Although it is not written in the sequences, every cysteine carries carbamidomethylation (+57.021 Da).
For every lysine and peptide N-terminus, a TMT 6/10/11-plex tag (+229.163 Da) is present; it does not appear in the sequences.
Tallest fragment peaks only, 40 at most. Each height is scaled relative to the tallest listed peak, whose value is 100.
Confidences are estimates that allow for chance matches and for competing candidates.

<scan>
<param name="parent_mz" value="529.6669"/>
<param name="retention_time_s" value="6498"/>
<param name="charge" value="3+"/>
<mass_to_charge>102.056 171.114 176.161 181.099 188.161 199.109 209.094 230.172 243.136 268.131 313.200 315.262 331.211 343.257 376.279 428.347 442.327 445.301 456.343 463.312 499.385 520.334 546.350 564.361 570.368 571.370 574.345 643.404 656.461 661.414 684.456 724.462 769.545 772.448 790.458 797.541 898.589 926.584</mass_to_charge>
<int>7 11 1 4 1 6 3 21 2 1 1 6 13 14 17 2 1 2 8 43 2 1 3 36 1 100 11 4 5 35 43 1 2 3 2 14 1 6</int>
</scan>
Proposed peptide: LIDILEPTSK
Confidence: confident, 99%
Chemical formula: C67[13C]8H129N13[15N]2O21 | Precursor error: +5.8 ppm | Intensity explained: 94% | Cleavages seen: 9 of 9 | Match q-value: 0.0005 | Protein match: Small ribosomal subunit protein uS10 (rpsJ, B8G1W5) | Position in protein: 73-82 | Residues whose order the peaks leave open: none
What each peak is: 376.279 [y1]; 463.312 [y2]; 564.361 [y3]; 661.414 [y4]; 331.211 [y4++]; 790.458 [y5]; 343.257 [b1]; 456.343 [b2]; 571.370 [b3]; 684.456 [b4]; 797.541 [b5]; 926.584 [b6]; 445.301 [y2-H2O]; 546.350 [y3-H2O]; 643.404 [y4-H2O]; 772.448 [y5-H2O]; 315.262 [a1]; 428.347 [a2]; 656.461 [a4]; 769.545 [a5]; 898.589 [a6]; 171.114 [internal PT-CO]; 181.099 [internal PT-H2O]; 199.109 [internal PT]; 243.136 [internal LE]; 102.056 [immonium E]; 230.172 [tag ion]

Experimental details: Biological source: Desulfitobacterium hafniense DCB-2. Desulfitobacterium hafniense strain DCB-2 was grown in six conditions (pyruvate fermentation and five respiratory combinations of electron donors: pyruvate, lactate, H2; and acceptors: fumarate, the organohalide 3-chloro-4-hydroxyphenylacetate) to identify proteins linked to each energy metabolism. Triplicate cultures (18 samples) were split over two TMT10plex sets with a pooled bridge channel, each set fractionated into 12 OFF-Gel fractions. Experimental condition: strain: DCB-2; material: cells; extract: OFF-Gel peptide fraction; fraction: 02. Protein digestion was performed with trypsin. The peptide ions were fragmented by HCD; the mass spectrometer was Orbitrap Fusion Lumos.